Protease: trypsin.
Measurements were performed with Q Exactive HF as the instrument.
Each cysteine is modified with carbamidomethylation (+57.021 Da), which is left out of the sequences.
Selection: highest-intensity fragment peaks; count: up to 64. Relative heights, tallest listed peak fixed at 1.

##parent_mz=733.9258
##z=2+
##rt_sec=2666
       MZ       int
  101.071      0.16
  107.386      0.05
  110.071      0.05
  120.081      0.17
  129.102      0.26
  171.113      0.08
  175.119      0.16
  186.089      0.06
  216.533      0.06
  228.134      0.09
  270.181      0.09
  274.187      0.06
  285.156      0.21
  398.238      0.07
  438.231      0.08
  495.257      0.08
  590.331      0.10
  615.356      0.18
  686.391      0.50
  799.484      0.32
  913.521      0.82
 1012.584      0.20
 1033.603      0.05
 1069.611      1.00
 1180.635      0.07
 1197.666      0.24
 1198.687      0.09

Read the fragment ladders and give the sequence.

The precursor at m/z 733.9258 with charge 2+ has a neutral mass of 1465.837 Da.

y series, C-terminal end first, starting from the mass of water plus a proton (19.018):
y1 175.119: +156.101 = R
y2 274.187: +99.068 = V
y? 615.356: +341.169 = a gap of unknown composition
y? 686.391: +71.035 = A
y? 799.484: +113.093 = L/I
y? 913.521: +114.037 = N
y? 1012.584: +99.063 = V
y? 1069.611: +57.027 = G
y? 1197.666: +128.055 = Q
From: last y ion; to: whole peptide (MH+); difference: 269.18 = a gap (could be L/I + R, in either order)

b-ion series, N-terminus onward, starting at 1.007 (a proton):
b2 171.113: +170.106 = a gap (could be A + V, or G + L/I, in either order)
b3 270.181: +99.068 = V
b4 398.238: +128.057 = Q

Putting the steps together: [170.106 Da]VQGVNLA[341.169 Da]VR. This is not a full sequence. Each L may be isoleucine.

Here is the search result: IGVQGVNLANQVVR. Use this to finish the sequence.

- IG: calculated 170.106, observed 170.106
- NQV: calculated 341.170, observed 341.169
Calculated mass 1465.837 Da; observed 1465.837 Da.

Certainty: 99%
What each peak is: 101.071 = Imm-Q; 171.113 = b2; 175.119 = y1; 186.089 = internal-QG; 228.134 = internal-VQ; 270.181 = b3; 274.187 = y2; 285.156 = internal-GVQ; 398.238 = b4; 438.231 = b5-NH3; 615.356 = y5; 686.391 = y6; 799.484 = y7; 913.521 = y8; 1012.584 = y9; 1069.611 = y10; 1180.635 = y11-NH3; 1197.666 = y11